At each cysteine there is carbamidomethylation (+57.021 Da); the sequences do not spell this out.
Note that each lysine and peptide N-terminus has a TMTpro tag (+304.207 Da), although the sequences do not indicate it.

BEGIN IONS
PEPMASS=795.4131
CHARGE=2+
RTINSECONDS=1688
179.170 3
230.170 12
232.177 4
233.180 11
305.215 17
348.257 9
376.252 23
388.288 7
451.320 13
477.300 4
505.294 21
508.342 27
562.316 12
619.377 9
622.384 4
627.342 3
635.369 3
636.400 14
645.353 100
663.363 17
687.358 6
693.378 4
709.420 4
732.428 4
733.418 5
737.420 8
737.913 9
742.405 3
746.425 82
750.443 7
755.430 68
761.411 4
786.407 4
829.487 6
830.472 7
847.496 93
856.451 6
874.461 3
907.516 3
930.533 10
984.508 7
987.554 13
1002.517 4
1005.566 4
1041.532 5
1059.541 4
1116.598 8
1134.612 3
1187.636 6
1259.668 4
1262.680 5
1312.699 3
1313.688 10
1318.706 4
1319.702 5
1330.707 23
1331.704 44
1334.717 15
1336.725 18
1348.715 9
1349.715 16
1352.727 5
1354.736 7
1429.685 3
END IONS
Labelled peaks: y(1)+ (451.320); y(2)+ (508.342); y(3)+ (636.400); y(4)+ (750.443); y(5)+ (847.496); b(1)+ (376.252); b(2)+ (505.294); b(3)+ (562.316); y(3)-NH3+ (619.377); y(4)-H2O+ (732.428); y(4)-NH3+ (733.418); y(5)-NH3+ (830.472); y(6)-H3PO4+ (930.533); y(7)-H3PO4+ (987.554); y(8)-H3PO4+ (1116.598); b(4)-H3PO4+ (645.353); b(5)-H3PO4+ (742.405); b(6)-H3PO4+ (856.451); b(7)-H3PO4+ (984.508); b(8)-H3PO4+ (1041.532); a(1)+ (348.257); a(2)+ (477.300); prec-H3PO4++ (746.425); prec-H2O++ (786.407); intact tag (305.215)
Top candidate: AEGT(+79.97)PNQGK
Match confidence: secure
Also possible: none found
Modifications: phosphorylation on T4; Monoisotopic mass: 1588.8107 Da; Error: +0.6 ppm; Bond coverage: 8 of 8; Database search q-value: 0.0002; Protein match: Ribosome-binding protein 1 (RRBP1, Q9P2E9); Organism: Homo sapiens; Neutral mass: 1588.812 Da; Stretches of unproven order: none

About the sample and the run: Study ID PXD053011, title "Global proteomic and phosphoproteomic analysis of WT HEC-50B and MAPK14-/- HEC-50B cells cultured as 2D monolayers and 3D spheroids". The biological material was derived from Homo sapiens. Conditions of this sample: strain: HEC-50B; material: cells; time: 12 days culture; extract: phosphopeptides (Fe-NTA enrichment); mixed conditions: wild type and MAPK14 knockout, 2D monolayer and 3D spheroid; fraction: 3. Digested with trypsin. The mass spectrometer used was Orbitrap Exploris 480, with HCD as the fragmentation method.